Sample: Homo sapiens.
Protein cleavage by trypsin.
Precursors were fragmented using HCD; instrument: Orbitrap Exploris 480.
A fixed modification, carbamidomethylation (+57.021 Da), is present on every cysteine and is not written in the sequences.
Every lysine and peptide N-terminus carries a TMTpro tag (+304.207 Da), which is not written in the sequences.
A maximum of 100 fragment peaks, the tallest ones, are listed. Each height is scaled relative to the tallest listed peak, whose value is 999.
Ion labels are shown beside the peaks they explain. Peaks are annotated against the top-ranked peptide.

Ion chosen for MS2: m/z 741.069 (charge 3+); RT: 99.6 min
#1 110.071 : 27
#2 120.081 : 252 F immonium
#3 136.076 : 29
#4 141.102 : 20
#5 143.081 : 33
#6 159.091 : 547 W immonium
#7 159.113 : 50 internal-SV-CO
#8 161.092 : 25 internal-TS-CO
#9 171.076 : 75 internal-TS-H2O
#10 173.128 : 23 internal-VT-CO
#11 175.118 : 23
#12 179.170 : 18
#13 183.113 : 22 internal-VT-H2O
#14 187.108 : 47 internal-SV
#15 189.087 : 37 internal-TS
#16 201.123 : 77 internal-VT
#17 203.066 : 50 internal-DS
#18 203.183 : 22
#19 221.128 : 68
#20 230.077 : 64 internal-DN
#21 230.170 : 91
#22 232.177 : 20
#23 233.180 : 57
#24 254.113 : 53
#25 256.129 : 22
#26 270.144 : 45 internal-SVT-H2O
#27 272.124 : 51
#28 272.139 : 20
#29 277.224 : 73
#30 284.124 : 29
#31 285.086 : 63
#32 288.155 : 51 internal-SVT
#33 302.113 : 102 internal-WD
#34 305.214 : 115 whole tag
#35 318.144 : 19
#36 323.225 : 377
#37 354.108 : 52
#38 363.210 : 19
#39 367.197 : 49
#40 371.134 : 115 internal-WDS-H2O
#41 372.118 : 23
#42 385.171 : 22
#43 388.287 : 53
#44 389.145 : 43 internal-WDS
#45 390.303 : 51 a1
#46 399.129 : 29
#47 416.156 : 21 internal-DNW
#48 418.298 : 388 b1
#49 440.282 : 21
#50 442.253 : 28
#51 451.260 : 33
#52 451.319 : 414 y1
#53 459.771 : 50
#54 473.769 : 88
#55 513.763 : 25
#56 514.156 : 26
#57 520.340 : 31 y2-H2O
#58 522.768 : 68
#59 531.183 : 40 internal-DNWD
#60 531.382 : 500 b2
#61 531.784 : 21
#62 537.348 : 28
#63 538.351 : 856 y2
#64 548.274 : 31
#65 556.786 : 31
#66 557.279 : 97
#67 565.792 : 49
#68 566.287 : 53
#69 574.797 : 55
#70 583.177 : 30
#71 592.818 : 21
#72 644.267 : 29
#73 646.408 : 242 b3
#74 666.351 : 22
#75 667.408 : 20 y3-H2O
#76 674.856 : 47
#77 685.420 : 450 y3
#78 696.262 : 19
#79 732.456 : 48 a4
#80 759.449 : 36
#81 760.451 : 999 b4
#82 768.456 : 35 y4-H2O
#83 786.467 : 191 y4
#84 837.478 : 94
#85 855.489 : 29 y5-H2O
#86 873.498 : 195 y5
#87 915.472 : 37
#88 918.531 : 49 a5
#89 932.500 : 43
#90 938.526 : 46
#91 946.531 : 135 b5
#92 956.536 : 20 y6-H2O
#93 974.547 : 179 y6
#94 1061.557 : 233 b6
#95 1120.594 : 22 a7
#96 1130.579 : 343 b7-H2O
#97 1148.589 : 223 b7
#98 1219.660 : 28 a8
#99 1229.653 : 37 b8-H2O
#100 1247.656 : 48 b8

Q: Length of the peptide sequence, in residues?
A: Its length is 14 residues.

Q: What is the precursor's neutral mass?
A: 2220.185 Da, where the mass equals 3 times (m/z − 1.00728).

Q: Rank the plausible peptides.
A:
  LLDNWDSVTSTFSK	almost certain, 99%

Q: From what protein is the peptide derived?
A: Apolipoprotein A-I (APOA1, P02647), residues 70 to 83.

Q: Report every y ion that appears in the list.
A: y1, y2, y3, y4, y5 and y6.

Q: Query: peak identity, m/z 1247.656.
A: The m/z 1247.656 peak is b8, meaning the first 8 residues (LLDNWDSV), charge 1+.